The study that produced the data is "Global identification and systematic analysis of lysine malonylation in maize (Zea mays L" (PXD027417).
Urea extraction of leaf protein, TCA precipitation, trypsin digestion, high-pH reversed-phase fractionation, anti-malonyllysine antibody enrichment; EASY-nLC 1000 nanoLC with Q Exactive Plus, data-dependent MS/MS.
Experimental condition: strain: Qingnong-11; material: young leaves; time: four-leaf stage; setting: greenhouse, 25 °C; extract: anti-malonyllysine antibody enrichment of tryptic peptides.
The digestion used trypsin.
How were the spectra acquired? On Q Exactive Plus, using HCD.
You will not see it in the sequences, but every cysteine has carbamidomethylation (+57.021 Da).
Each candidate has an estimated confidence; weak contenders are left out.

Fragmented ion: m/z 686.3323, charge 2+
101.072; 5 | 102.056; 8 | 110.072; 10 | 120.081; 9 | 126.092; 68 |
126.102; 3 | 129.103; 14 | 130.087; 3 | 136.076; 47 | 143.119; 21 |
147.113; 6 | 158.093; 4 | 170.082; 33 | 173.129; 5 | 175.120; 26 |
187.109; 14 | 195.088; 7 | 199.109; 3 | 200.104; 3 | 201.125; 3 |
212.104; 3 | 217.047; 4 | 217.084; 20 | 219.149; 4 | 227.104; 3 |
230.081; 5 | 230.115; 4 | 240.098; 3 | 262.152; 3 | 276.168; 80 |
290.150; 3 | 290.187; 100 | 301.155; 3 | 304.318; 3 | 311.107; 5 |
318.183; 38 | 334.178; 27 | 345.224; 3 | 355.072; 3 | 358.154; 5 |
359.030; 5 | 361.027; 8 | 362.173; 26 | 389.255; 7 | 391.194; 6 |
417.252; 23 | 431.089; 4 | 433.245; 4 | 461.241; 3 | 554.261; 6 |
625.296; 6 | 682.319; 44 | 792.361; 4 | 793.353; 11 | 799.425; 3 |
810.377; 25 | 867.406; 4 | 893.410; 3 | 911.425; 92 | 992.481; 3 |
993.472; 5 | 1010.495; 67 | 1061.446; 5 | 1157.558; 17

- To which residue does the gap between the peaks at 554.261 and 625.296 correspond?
  The separation is 71.035, consistent with alanine (A) at residue mass 71.037.

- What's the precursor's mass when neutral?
  1370.650 Da [(m/z − 1.00728) × 2].

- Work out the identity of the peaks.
  175.120 -> y1 +R; 276.168 -> y2 +T; 391.194 -> y3 +D; 554.261 -> y4 +Y; 625.296 -> y5 +A; 682.319 -> y6 +G; 810.377 -> y7 +Q; 911.425 -> y8 +T; 1010.495 -> y9 +V; 1157.558 -> y10 +F; 362.173 -> b2 +K[Malonyl]F; 461.241 -> b3 +V; 158.093 -> y1-NH3; 792.361 -> y7-H2O; 793.353 -> y7-NH3; 893.410 -> y8-H2O; 992.481 -> y9-H2O; 993.472 -> y9-NH3; 187.109 -> a1; 334.178 -> a2; 433.245 -> a3; 173.129 -> internal VT-CO; 201.125 -> internal VT; 212.104 -> internal TQ-H2O; 217.084 -> internal DT; 230.115 -> internal TQ; 101.072 -> imm. Q; 120.081 -> imm. F; 136.076 -> imm. Y

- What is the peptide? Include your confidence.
  #1 K[Malonyl]FVTQGAYDTR (0.99)

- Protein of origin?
  Vacuolar proton pump subunit B (Zm00014a_028919, A0A3L6DHI4), residues 457 to 467; it is shared, with other genes numbering 5.

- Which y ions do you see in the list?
  y1, y2, y3, y4, y5, y6, y7, y8, y9 and y10.